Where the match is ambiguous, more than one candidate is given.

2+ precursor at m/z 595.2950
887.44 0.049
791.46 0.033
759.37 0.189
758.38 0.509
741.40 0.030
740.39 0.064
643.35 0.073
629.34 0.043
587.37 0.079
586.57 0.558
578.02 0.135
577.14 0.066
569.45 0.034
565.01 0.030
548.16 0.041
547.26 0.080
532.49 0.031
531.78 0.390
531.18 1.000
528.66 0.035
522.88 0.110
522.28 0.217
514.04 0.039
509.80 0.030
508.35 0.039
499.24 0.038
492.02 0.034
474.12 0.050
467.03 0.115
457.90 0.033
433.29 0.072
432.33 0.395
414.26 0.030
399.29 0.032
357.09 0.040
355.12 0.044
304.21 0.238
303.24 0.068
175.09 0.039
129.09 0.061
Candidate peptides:
#1 ELREDDERK, 0.99
Monoisotopic mass: 1188.5735 Da; Precursor mass error: +1.7 ppm; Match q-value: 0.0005; Species: Trypanosoma brucei; Precursor neutral mass: 1188.575 Da; Residues the ladder does not order: L2-R3, E4-D5, R8-K9
Ions assigned: y1-H2O (129.09), y2 (303.24), b3 (399.29), y3-H2O (414.26), y3 (432.33), y3 isotope (433.29), y8^2 (531.18), y4 (547.26), prec-H2O^2 (586.57), b5 (643.35), b6-H2O (740.39), b6 (758.38), b6 isotope (759.37), y6 (791.46), b7 (887.44)

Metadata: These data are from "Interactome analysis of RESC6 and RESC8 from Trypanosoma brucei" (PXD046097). Sampled organism(s): Trypanosoma brucei. Conditions of this sample: strain: procyclic form 29-13; material: mitochondrial extract; extract: streptavidin pulldown of biotinylated proteins; genotype: RESC6-TurboID, RESC14 RNAi. Digestion: trypsin. MS/MS on Orbitrap Fusion Lumos, fragmentation by HCD. Fragment m/z values are accurate only to about 0.5.